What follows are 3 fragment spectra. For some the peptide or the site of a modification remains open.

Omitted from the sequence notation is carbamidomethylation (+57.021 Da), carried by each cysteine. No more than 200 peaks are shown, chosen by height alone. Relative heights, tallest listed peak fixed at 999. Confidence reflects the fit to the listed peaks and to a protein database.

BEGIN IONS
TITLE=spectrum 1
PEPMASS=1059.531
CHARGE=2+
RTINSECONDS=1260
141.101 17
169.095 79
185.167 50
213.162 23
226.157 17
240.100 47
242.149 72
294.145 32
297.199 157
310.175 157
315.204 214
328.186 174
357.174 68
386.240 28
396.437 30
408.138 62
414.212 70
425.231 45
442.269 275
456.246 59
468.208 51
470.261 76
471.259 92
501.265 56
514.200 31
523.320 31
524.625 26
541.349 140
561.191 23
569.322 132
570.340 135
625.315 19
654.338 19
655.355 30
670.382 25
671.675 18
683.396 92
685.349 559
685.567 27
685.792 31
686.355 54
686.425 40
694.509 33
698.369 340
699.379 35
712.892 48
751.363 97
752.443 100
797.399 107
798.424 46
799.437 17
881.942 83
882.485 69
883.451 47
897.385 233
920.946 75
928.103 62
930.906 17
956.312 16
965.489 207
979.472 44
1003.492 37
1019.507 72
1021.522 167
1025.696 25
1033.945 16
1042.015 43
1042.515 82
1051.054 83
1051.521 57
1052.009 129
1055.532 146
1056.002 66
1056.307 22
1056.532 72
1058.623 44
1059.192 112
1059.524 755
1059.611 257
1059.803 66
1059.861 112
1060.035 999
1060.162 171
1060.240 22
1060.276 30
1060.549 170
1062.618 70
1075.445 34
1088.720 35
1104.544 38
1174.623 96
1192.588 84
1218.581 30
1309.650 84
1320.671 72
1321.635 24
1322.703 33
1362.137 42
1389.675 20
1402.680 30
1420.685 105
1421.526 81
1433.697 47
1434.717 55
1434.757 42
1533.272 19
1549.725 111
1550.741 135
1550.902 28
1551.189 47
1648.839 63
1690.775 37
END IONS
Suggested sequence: LQDLVETTYEQLPSDAPAK
Chance of being right: 0.99
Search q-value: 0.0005 | Order not fixed by the main ion series: L1-Q2, P13-S14, P17-K19
Labelled peaks: 315.20 (y3 +PAK); 386.24 (y4 +A); 501.27 (y5 +D); 685.35 (y7 +PS); 798.42 (y8 +L); 1055.53 (y10 +EQ); 1218.58 (y11 +Y); 1420.69 (y13 +TT); 1549.73 (y14 +E); 1648.84 (y15 +V); 242.15 (b2 +LQ); 357.17 (b3 +D); 470.26 (b4 +L); 569.32 (b5 +V); 698.37 (b6 +E); 1192.59 (b10); 1433.70 (b12 +QL); 1402.68 (y13-H2O); 883.45 (b8-NH3); 1059.52 (parent++); 328.19 (internal DLV); 456.25 (internal QDLV); 468.21 (internal PSDAP); 686.36 (y7 M+1); 1056.53 (y10 M+1); 1550.74 (y14 M+1)

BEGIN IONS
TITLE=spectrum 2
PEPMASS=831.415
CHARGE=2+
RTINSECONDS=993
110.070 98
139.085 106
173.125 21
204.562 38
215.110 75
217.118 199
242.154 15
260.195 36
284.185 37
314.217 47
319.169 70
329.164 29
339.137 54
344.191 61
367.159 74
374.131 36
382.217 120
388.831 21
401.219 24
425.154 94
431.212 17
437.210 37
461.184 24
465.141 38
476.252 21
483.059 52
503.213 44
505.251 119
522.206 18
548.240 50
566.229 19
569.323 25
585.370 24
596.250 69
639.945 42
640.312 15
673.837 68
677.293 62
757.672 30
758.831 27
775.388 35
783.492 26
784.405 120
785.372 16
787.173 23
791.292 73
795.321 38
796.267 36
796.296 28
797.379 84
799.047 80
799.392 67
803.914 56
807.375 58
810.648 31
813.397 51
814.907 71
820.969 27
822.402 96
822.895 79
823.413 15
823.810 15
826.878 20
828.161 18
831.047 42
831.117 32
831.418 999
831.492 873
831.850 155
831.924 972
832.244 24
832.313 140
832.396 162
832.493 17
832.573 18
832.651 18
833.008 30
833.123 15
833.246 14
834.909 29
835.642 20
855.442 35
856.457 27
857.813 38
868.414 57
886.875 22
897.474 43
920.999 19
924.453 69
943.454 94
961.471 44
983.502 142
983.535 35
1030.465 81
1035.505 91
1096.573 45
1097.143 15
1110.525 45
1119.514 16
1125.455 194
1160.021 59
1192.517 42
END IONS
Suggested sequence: LDSSYLQATNHLSGR
Chance of being right: 0.99
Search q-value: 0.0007 | Order not fixed by the main ion series: L1-S3, S4-Y5, T9-N10, H11-L12, S13-R15
Labelled peaks: 319.17 (y3 +SGR); 569.32 (y5 +HL); 784.41 (y7 +TN); 855.44 (y8 +A); 983.50 (y9 +Q); 1096.57 (y10 +L); 673.84 (y12++ +SY); 807.38 (b7); 215.11 (y2-NH3); 548.24 (b5-H2O); 961.47 (b9-H2O); 822.40 (parent-H2O++); 110.07 (immonium H)

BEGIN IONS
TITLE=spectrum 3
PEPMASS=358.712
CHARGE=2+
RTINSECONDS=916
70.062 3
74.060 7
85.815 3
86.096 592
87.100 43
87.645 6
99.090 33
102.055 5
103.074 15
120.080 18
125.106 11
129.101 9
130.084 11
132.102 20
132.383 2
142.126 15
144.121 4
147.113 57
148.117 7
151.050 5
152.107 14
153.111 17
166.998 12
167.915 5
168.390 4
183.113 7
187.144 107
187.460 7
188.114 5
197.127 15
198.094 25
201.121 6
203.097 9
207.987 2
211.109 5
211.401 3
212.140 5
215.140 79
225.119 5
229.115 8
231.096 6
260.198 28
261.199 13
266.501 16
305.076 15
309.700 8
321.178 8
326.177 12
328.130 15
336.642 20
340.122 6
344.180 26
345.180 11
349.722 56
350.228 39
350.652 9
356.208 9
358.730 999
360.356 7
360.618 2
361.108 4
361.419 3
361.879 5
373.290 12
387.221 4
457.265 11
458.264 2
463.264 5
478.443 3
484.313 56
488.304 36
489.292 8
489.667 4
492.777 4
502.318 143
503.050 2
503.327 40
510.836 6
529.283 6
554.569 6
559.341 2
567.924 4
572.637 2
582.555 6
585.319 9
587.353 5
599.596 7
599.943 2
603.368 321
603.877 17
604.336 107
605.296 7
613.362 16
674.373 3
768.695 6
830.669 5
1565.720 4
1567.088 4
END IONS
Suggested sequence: DIGLVSI
Chance of being right: 0.25
Next best: DIGLVSL, 0.25
The sequence fits with Ile and with Leu.
Labelled peaks for the leading candidate: 132.10 (y1 +I); 488.30 (y5); 229.12 (b2 +DI); 585.32 (b6); 211.11 (b2-H2O); 201.12 (a2); 86.10 (immonium L/I); 87.10 (immonium L/I M+1)

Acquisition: Digestion enzyme: trypsin. Fragmentation mode: CID.